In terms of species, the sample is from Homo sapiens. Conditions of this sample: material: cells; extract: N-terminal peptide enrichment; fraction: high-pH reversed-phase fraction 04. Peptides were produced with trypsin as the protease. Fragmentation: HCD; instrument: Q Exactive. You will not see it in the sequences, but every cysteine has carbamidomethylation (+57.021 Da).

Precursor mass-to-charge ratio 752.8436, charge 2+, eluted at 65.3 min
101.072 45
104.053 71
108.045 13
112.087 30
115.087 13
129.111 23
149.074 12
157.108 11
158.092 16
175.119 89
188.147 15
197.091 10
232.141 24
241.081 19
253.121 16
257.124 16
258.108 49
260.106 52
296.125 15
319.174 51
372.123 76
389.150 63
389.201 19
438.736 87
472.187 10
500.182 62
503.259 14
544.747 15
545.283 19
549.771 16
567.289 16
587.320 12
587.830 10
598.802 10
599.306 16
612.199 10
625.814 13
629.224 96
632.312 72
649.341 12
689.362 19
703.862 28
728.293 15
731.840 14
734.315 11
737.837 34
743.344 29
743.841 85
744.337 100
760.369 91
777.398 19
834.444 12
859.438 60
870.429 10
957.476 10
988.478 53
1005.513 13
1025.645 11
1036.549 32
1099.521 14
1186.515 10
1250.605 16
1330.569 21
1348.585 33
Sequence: [Gln->pyro-Glu]-QEMQEVQSSRSGR
Estimated confidence: almost certain, 99%
Modified residues: cyclisation to pyroglutamate on the N-terminus
Elemental formula: C58H97N21O24S
Theoretical neutral mass: 1503.6736 Da
Mass error: -0.6 ppm
Share of listed intensity explained: 75%
Backbone bonds with an ion: 9 of 12
Source protein: Heterogeneous nuclear ribonucleoproteins A2/B1 (HNRNPA2B1, P22626)
Taxon: Homo sapiens
Observed mass: 1503.673 Da
Order not fixed by the main ion series: Q1-E2, S8-R10
Assignments: 175.119: y1 +R | 232.141: y2 +G | 319.174: y3 +S | 649.341: y6 +SSR | 777.398: y7 +Q | 389.201: y7^2+ | 438.736: y8^2+ +V | 1005.513: y9 +E | 503.259: y9^2+ | 567.289: y10^2+ +Q | 241.081: b2 +[Gln->pyro-Glu]-QE | 372.123: b3 +M | 500.182: b4 +Q | 629.224: b5 +E | 728.293: b6 +V | 1186.515: b10 | 1330.569: b12 +SG | 157.108: y1-H2O | 158.092: y1-NH3 | 545.283: y5-NH3 | 632.312: y6-NH3 | 760.369: y7-NH3 | 859.438: y8-NH3 | 988.478: y9-NH3 | 612.199: b5-NH3 | 472.187: a4 | 743.841: p-H2O^2+ | 744.337: p-NH3^2+ | 258.108: internal QE | 260.106: internal MQ | 389.150: internal EMQ | 101.072: immonium Q | 104.053: immonium M | 112.087: immonium R-NH3